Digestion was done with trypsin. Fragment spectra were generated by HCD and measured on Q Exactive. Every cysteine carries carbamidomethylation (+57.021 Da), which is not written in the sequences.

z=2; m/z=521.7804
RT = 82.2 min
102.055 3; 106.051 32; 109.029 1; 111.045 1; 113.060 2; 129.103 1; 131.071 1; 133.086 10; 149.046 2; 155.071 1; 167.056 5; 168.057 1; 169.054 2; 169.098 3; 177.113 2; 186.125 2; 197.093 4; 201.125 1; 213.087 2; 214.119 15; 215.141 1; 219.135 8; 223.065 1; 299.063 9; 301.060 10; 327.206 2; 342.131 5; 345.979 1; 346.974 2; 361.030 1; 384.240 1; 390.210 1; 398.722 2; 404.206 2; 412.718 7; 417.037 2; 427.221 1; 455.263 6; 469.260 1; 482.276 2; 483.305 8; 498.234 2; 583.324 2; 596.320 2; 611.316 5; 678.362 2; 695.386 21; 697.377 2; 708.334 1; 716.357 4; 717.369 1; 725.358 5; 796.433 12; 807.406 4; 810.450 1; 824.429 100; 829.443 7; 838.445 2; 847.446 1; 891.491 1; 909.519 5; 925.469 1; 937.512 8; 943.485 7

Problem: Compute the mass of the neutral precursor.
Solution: Result 1041.546 Da; calc: (m/z − 1.00728) × 2.

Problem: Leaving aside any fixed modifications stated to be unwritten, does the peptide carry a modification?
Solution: No.

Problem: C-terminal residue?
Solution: Serine, symbol S.

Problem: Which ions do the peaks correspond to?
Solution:
- Imm-E, 102.055
- y1, 106.051
- a2, 186.125
- b2-NH3, 197.093
- y2-H2O, 201.125
- PD internal, 213.087
- b2, 214.119
- y2, 219.135
- b3, 327.206
- PDE internal, 342.131
- b7-NH3²⁺, 404.206
- b7²⁺, 412.718
- b8²⁺, 469.260
- IRPD internal, 482.276
- b4, 483.305
- RPDE internal, 498.234
- b6-NH3, 678.362
- b6, 695.386
- y6, 716.357
- a7, 796.433
- b7-NH3, 807.406
- b7, 824.429
- y7, 829.443
- a8, 909.519
- y8-H2O, 925.469
- b8, 937.512
- y8, 943.485

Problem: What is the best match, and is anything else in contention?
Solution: VNIRPDEIS (99%)

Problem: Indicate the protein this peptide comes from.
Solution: ATP synthase subunit alpha, chloroplastic (atpA, P06283), residues 2 to 10.

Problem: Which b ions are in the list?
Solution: b2, b3, b4, b6, b7 and b8.